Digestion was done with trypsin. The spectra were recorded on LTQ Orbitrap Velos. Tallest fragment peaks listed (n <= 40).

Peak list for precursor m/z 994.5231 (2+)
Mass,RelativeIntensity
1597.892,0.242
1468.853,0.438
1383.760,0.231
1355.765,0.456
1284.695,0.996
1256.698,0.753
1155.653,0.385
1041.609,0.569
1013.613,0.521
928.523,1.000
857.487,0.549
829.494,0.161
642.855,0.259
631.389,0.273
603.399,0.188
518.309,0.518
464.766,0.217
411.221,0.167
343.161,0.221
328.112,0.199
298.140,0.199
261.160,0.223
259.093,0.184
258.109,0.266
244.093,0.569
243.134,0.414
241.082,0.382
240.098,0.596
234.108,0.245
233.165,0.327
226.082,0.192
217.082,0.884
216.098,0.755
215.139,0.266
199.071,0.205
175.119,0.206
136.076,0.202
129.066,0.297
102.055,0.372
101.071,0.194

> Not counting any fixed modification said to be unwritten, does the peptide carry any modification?
None.

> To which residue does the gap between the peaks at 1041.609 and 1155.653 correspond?
The residue matching the gap of 114.044 is asparagine (N), residue mass 114.043.

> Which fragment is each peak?
234.108  y2 +QS
261.160  b2 +FL
518.309  b4 +TR
631.389  b5 +L
857.487  b7 +PE
928.523  b8 +A
464.766  b8++
1041.609  b9 +I
1155.653  b10 +N
1284.695  b11 +E
642.855  b11++
1383.760  b12 +V
216.098  y2-H2O
217.082  y2-NH3
233.165  a2
603.399  a5
829.494  a7
1013.613  a9
1256.698  a11
1355.765  a12
215.139  int. LT
226.082  int. NE-H2O
240.098  int. EQ-H2O
241.082  int. EE-H2O
243.134  int. LE
244.093  int. NE
258.109  int. EQ
259.093  int. EE
298.140  int. PEA
343.161  int. NEV
411.221  int. LPEA
101.071  imm Q
102.055  imm E

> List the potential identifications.
FLTRLPEAINEVLEEQS
Certainty: very high, 99%

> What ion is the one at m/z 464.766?
That's b8++ at m/z 464.766, in other words the first 8 residues (FLTRLPEA), charge 2+.